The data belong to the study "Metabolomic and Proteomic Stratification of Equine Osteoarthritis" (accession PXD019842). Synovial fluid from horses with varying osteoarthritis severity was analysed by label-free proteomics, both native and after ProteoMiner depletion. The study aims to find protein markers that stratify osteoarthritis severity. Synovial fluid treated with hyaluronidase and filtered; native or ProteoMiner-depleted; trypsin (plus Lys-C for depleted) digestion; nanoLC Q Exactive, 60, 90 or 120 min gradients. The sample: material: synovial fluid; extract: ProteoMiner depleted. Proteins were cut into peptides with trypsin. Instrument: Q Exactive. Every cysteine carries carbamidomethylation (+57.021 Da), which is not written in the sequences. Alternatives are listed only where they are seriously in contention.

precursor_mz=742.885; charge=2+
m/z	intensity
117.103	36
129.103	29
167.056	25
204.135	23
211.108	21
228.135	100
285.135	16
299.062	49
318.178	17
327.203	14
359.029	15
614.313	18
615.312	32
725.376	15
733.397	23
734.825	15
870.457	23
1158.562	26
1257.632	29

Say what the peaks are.
y2 +GK at 204.135, y3 +N at 318.178, y6 +PAE at 615.312, y10 at 1158.562, y11 +V at 1257.632, b2 +VQ at 228.135, b3 +V at 327.203, b6 +YSR at 733.397, b7 +H at 870.457, y1-18 at 129.103, b2-17 at 211.108

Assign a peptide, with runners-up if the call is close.
VQVYSRHPAENGK
Conf.: 0.99
Alternatives: none close

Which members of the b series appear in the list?
b2, b3, b6 and b7.

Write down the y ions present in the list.
y2, y3, y6, y10 and y11.